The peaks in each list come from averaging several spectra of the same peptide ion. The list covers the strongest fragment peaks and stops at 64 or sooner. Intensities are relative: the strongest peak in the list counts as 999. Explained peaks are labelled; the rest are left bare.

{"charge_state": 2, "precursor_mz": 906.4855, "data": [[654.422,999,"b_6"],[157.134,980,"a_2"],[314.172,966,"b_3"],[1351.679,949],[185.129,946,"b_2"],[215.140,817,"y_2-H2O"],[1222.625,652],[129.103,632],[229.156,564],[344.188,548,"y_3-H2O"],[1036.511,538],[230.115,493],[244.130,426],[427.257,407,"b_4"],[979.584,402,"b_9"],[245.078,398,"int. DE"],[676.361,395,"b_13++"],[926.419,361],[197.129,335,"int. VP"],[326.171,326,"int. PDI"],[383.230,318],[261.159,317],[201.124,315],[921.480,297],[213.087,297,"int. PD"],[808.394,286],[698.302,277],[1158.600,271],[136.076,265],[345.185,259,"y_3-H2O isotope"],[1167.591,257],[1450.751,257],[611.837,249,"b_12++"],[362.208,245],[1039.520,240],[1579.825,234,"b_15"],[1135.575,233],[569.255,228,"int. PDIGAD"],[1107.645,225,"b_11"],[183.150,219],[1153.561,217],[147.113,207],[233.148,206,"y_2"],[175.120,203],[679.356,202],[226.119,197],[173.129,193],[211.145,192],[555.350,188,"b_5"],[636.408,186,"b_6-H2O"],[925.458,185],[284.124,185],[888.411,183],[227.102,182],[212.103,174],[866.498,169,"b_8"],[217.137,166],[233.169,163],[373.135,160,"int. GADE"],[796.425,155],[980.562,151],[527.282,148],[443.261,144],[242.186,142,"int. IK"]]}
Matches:
1. AIEIKVPDIGADEVEIT - near certain
Modifications: none; Monoisotopic mass: 1810.9564 Da; Backbone bonds with an ion: 11 of 16; Protein: Dihydrolipoyllysine-residue acetyltransferase component of pyruvate dehydrogenase complex (aceF, P06959); Taxon: Escherichia coli; Residues whose order the peaks leave open: A1-I2, P7-D8, G10-A11, V14-E15, I16-T17

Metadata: Biological source: Escherichia coli. Fragmentation mode: HCD.